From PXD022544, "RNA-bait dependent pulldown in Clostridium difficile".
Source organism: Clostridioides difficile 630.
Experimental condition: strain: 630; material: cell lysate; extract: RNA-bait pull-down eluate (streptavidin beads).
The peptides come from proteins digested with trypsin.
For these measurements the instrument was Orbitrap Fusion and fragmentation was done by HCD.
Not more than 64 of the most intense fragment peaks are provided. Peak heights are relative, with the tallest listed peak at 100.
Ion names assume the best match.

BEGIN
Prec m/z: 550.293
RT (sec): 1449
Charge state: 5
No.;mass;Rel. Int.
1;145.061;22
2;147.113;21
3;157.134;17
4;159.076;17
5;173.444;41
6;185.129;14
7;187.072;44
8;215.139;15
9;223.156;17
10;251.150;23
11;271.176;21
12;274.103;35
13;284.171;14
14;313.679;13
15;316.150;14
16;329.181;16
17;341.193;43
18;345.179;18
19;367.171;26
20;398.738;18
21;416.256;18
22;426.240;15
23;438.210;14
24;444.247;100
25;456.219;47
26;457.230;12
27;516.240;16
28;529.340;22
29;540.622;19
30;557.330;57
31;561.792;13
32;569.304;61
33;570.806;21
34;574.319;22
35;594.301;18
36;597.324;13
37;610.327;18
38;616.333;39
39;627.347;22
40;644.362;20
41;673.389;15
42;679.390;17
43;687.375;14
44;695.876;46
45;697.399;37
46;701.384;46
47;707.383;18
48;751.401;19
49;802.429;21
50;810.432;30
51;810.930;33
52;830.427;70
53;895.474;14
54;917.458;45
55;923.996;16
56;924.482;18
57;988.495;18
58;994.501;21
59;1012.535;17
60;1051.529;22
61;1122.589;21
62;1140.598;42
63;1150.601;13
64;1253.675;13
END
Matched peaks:
145.06 → SG internal
147.11 → y1
159.08 → AS internal
187.07 → GE internal
215.14 → IT internal
223.16 → HI-CO internal
251.15 → HI internal
274.10 → SGE internal
284.17 → y2
313.68 → b6-H2O^2
316.15 → TDV internal
329.18 → GGIT internal
341.19 → y3
345.18 → b3
367.17 → TQH internal
398.74 → y7^2
426.24 → b4-H2O
438.21 → y4-H2O
444.25 → b4
456.22 → y4
540.62 → y15^3
557.33 → b5
561.79 → y11-H2O^2
569.30 → y5
570.81 → y11^2
597.32 → y17^3
616.33 → y18^3
627.35 → y12^2
644.36 → b6
673.39 → a7
695.88 → y13^2
697.40 → y6
701.38 → b7
751.40 → y14-NH3^2
802.43 → a8
810.43 → y15^2
810.93 → y15^2 isotope
830.43 → b8
895.47 → y17^2
924.00 → y18^2
1012.54 → y9
1122.59 → y11-H2O
1140.60 → y11
1253.68 → y12
Ranking: {"KTDVISGEAGGITQHIGASEVKIN(+0.98)GHK": "99%"}
Modified residues: deamidation on N24 | Formula: C117H195N35O41 | Bond coverage: 20 of 26 | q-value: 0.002 | Protein's organism: Clostridioides difficile | Measured neutral mass: 2746.429 Da